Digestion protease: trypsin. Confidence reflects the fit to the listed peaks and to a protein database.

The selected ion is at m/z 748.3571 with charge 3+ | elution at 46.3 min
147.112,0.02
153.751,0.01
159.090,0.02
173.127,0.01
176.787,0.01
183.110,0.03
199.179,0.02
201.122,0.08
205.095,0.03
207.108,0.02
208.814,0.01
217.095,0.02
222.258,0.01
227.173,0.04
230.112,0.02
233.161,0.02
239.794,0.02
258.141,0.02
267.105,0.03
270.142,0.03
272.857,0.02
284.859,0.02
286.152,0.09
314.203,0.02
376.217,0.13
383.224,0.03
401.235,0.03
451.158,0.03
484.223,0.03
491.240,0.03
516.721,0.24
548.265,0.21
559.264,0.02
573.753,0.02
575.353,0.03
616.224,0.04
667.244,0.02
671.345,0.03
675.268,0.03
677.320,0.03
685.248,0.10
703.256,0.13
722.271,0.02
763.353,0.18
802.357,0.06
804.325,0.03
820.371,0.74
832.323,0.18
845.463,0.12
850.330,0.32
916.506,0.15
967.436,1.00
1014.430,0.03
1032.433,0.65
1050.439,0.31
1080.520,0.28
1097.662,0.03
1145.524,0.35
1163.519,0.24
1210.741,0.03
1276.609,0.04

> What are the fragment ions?
147.11	y1 +K
376.22	y3 +TQ
491.24	y4 +D
548.27	y5 +G
763.35	y7 +SQ
820.37	y8 +G
967.44	y9 +F
484.22	y9^2
1080.52	y10 +I
267.11	b2 +EH
616.22	b5 +SDF
703.26	b6 +S
850.33	b7 +F
1050.44	b9 +LS
1163.52	b10 +L
1276.61	b11 +I
258.14	y2-NH3
802.36	y8-H2O
451.16	b4-H2O
685.25	b6-H2O
832.32	b7-H2O
1032.43	b9-H2O
516.72	b9-H2O^2
1145.52	b10-H2O
675.27	a6
173.13	int. LS-CO
183.11	int. LS-H2O
199.18	int. LI-CO
201.12	int. LS
205.10	int. FG
227.17	int. LI
230.11	int. TQ
314.20	int. LSL

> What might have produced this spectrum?
EHSDFSFLSLIFGSQGDTQK 99%